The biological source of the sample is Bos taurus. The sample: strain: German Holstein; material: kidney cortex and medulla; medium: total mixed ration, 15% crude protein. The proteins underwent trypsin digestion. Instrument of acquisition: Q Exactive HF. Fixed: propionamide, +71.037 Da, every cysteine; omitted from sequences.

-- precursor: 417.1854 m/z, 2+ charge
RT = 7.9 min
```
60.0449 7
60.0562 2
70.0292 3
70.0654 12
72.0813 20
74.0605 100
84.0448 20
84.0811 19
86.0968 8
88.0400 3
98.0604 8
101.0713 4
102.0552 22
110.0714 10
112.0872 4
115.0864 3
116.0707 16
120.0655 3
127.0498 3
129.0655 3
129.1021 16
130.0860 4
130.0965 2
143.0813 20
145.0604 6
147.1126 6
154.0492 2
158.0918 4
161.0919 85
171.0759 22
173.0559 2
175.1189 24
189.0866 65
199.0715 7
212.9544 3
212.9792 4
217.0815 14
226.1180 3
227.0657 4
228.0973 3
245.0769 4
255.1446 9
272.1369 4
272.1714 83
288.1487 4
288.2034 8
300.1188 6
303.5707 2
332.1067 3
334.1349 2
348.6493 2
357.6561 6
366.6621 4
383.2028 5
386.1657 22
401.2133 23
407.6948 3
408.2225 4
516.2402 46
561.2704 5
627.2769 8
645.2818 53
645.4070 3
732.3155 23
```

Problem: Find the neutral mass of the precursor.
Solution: 832.356 Da [(m/z − 1.00728) × 2].

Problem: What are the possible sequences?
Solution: TSEDEPR
Confidence: near certain

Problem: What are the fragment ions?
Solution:
| m/z | ion |
|---|---|
| 60.0449 | imm. S |
| 70.0654 | imm. P |
| 74.0605 | a1 |
| 84.0448 | imm. E-H2O |
| 88.0400 | imm. D |
| 102.0552 | imm. E |
| 112.0872 | imm. R-NH3 |
| 158.0918 | y1-NH3 |
| 161.0919 | a2 |
| 171.0759 | b2-H2O |
| 175.1189 | y1 |
| 189.0866 | b2 |
| 199.0715 | int. SE-H2O |
| 217.0815 | int. SE |
| 227.0657 | int. ED-H2O |
| 245.0769 | int. ED |
| 255.1446 | y2-NH3 |
| 272.1714 | y2 |
| 300.1188 | b3-H2O |
| 332.1067 | int. SED |
| 357.6561 | y6-H2O²⁺ |
| 366.6621 | y6²⁺ |
| 383.2028 | y3-H2O |
| 401.2133 | y3 |
| 516.2402 | y4 |
| 627.2769 | y5-H2O |
| 645.2818 | y5 |
| 732.3155 | y6 |

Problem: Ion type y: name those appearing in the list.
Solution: y1, y2, y3, y4, y5 and y6.